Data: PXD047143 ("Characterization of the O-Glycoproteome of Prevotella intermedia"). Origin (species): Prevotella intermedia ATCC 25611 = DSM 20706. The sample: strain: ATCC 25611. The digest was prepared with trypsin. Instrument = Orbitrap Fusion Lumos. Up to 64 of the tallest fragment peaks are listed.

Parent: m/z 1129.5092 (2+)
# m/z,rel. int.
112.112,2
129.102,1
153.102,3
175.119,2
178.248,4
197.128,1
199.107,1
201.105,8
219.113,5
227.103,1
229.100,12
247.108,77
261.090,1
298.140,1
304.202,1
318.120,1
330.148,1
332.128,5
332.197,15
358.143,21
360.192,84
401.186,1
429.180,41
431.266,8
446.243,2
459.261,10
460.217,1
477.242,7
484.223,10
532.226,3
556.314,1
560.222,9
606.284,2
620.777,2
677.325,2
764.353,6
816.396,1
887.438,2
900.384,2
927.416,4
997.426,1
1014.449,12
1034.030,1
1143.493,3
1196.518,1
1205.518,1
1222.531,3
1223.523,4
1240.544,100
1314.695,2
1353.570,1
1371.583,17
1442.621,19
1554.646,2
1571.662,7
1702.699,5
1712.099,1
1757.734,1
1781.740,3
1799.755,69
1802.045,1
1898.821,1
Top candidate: (+26.02)-YGLVPMEAMPESYSAENTSR (90%)
Matched intensity: 92%
Backbone bonds with an ion: 16 of 19
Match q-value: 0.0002
Precursor neutral mass: 2257.004 Da
Order taken from the database: Y1-G2, N17-S19
Matched peaks: 175.119 = y1, 197.128 = int(VP), 199.107 = int(PE-CO), 219.113 = a2, 227.103 = int(PE), 229.100 = b2-H2O, 247.108 = b2, 261.090 = int(ME), 332.128 = int(MEA), 332.197 = a3, 358.143 = int(PME), 360.192 = b3, 429.180 = int(PMEA), 431.266 = a4, 459.261 = b4, 460.217 = y4-NH3, 477.242 = y4, 556.314 = b5, 560.222 = int(PMEAM), 606.284 = y5, 620.777 = y11 2+, 677.325 = y6, 764.353 = y7, 816.396 = b7, 887.438 = b8, 900.384 = y16 2+, 927.416 = y8, 997.426 = y9-NH3, 1014.449 = y9, 1143.493 = y10, 1222.531 = y11-H2O, 1223.523 = y11-NH3, 1240.544 = y11, 1353.570 = y12-H2O, 1371.583 = y12, 1442.621 = y13, 1554.646 = y14-NH3, 1571.662 = y14, 1702.699 = y15, 1781.740 = y16-H2O, 1799.755 = y16, 1898.821 = y17